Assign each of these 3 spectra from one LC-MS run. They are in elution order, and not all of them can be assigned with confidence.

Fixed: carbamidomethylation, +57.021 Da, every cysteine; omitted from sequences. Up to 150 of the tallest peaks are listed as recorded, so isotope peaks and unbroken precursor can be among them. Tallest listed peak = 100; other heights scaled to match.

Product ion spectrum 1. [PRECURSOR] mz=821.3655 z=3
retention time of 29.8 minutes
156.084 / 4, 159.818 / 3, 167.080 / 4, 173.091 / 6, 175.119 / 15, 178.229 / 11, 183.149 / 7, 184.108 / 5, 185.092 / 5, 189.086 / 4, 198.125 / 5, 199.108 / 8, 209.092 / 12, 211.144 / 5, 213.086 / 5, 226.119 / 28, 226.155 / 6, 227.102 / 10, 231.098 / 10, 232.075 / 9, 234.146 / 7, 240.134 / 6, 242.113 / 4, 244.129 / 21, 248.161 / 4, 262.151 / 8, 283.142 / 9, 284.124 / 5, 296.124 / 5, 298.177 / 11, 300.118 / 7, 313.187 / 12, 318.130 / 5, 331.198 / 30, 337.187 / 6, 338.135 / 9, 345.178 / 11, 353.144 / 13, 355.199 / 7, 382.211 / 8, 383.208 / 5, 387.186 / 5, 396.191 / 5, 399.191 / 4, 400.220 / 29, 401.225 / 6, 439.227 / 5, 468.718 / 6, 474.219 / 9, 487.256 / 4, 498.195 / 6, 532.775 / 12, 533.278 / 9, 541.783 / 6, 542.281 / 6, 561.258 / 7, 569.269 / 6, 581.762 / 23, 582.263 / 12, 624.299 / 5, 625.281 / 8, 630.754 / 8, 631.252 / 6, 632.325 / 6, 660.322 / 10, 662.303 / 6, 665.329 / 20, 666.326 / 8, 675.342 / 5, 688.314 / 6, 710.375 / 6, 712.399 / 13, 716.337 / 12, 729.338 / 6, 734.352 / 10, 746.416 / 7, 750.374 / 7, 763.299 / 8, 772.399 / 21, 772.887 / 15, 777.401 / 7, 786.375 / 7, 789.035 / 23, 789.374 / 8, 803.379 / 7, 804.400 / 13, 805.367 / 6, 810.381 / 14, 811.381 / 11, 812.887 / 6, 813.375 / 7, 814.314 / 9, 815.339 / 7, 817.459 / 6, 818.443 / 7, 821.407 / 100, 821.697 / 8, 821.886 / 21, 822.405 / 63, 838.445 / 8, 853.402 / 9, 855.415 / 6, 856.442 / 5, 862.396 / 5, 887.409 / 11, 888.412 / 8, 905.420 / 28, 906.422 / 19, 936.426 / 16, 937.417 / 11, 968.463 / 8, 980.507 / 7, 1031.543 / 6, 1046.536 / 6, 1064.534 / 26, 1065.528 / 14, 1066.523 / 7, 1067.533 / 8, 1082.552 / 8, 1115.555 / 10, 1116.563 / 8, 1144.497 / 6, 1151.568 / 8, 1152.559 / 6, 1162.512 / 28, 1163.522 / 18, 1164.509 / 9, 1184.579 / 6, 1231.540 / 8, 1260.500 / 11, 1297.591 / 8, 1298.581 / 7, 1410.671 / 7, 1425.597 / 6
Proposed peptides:
#1 DKTESVTSGPLSPEGS[Phospho]PSKS[Phospho]PSK | 0.95
Explained intensity: 37%
Observed mass: 2461.075 Da
Peak labels: 173.091: b3(2+), 226.119: b2-H2O, 227.102: b2-NH3, 234.146: y2, 242.113: int(SGP), 244.129: b2, 284.124: int(PEG), 298.177: int(PLS), 300.118: int(TES-H2O), 313.187: y3-H2O, 318.130: int(TES), 331.198: y3, 345.178: b3, 355.199: int(SGPL), 400.220: y4-H3PO4, 401.225: y4-H3PO4 13C, 468.718: y9-H3PO4(2+), 474.219: b4, 498.195: y4, 561.258: b5, 581.762: y11-H3PO4(2+), 582.263: y11-H3PO4(2+) 13C, 625.281: y12-H3PO4(2+), 630.754: y11(2+), 631.252: y11(2+) 13C, 632.325: a6, 660.322: b6, 712.399: y7-H3PO4, 734.352: b15-H2O(2+), 810.381: y7, 811.381: y7 13C, 887.409: b9-H2O, 888.412: b9-H2O 13C, 905.420: b9, 906.422: b9 13C, 936.426: y9-H3PO4, 1115.555: b11, 1116.563: b11 13C, 1162.512: y11-H3PO4, 1163.522: y11-H3PO4 13C, 1184.579: b12-H2O, 1231.540: precursor(2+), 1260.500: y11, 1410.671: b14-H2O

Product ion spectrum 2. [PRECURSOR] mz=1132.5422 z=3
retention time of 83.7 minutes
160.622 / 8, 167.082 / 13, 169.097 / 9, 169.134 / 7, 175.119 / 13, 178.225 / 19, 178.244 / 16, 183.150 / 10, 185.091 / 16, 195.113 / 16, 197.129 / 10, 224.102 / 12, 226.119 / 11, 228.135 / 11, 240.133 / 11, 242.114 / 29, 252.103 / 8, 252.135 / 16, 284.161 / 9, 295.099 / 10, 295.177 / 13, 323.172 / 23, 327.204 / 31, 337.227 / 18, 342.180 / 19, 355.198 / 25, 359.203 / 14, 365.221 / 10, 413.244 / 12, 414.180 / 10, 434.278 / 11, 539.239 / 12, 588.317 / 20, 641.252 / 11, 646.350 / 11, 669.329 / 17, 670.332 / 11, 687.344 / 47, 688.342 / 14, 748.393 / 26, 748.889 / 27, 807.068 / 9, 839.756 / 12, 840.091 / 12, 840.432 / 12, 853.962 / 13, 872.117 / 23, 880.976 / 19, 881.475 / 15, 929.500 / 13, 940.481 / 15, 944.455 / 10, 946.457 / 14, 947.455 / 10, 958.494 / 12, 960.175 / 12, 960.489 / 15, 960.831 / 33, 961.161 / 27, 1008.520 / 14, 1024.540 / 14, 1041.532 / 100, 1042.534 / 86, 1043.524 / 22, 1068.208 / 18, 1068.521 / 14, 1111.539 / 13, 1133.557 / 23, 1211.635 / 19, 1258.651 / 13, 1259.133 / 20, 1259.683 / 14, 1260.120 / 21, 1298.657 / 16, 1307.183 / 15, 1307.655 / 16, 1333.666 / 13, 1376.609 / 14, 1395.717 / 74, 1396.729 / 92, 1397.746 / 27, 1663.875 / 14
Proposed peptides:
#1 LNNLS[Phospho]PASHLASSS[Phospho]PPPGLPSGLPSGLPSGSPSR | 0.45
#2 LNNLS[Phospho]PASHLAS[Phospho]SSPPPGLPSGLPSGLPSGSPSR | 0.15
#3 LNNLS[Phospho]PASHLASS[Phospho]SPPPGLPSGLPSGLPSGSPSR | 0.10
#4 LNNLS[Phospho]PAS[Phospho]HLASSSPPPGLPSGLPSGLPSGSPSR | 0.05
Observed mass: 3394.605 Da
Peak labels (first sequence): 175.119: y1, 224.102: int(PSG-H2O), 228.135: b2, 242.114: int(PSG), 252.135: y5(2+), 342.180: b3, 355.198: int(GLPS), 359.203: y3, 365.221: int(PPGL), 669.329: y7-H2O, 670.332: y7-H2O 13C, 687.344: y7, 688.342: y7 13C, 1041.532: y11, 1042.534: y11 13C, 1211.635: y13, 1260.120: y26(2+), 1298.657: y14, 1395.717: y15, 1396.729: y15 13C

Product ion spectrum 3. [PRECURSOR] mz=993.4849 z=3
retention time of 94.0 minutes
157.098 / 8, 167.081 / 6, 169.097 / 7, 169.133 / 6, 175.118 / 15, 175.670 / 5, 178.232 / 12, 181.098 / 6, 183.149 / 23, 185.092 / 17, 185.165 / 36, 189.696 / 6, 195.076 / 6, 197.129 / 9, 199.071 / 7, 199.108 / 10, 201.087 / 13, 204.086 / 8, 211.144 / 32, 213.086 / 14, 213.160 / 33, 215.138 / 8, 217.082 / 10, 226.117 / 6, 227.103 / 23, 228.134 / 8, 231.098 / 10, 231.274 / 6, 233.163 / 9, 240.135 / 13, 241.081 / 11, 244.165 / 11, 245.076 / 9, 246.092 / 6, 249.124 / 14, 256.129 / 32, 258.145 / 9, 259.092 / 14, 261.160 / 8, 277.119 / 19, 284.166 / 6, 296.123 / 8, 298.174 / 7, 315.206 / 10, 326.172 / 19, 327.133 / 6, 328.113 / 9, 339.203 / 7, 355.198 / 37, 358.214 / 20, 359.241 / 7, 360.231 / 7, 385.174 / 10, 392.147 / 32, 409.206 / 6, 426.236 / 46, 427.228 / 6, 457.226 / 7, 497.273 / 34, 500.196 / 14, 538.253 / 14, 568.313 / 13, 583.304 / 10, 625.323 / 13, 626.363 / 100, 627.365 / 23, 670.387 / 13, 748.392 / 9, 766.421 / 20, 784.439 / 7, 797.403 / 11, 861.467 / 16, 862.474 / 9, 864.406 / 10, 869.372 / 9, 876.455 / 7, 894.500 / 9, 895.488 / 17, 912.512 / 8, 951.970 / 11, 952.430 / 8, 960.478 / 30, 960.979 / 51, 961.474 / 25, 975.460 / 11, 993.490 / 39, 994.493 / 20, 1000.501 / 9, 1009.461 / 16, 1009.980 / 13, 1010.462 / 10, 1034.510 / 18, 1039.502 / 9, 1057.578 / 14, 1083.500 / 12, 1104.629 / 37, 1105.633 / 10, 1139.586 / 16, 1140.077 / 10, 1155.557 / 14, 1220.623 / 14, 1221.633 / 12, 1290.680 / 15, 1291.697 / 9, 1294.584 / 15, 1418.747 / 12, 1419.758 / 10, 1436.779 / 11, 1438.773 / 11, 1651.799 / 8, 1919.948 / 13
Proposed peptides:
#1 VLFEDPLFPATDDSLYYKGT[Phospho]PGPTVR | 0.90
Explained intensity: 40%
Observed mass: 2977.433 Da
Peak labels: 175.118: y1, 185.165: a2, 213.160: b2, 228.134: y4-NH3(2+), 256.129: int(GPT), 298.174: int(PTV), 326.172: int(DPL), 355.198: y7-H3PO4(2+), 358.214: y3-NH3, 360.231: b3, 385.174: int(PATD), 392.147: int(FED), 500.196: int(PATDD), 568.313: int(LYYK), 626.363: y6, 627.365: y6 13C, 766.421: y8-H3PO4, 864.406: y8, 894.500: y9-H3PO4, 952.430: y17-NH3(2+), 960.478: y18-H3PO4(2+), 960.979: y18-H3PO4(2+) 13C, 961.474: y18-H3PO4(2+) 13C2, 975.460: y9-NH3, 1009.461: y18(2+), 1057.578: y10-H3PO4, 1155.557: y10, 1220.623: y11-H3PO4, 1221.633: y11-H3PO4 13C, 1919.948: y18-H3PO4

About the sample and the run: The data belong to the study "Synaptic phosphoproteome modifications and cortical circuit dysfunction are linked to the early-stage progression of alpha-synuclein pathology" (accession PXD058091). This one is from Mus musculus. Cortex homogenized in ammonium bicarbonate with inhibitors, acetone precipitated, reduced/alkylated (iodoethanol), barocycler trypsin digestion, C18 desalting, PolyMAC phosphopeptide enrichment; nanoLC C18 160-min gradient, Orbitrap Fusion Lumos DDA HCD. Sample details: strain: C57; material: sensorimotor cortex homogenate; treatment: alpha-synuclein preformed fibrils; time: 3 months post-injection; extract: phosphopeptide enrichment (PolyMAC). The peptides come from proteins digested with trypsin. The mass spectrometer used was Orbitrap Fusion Lumos, with HCD as the fragmentation method.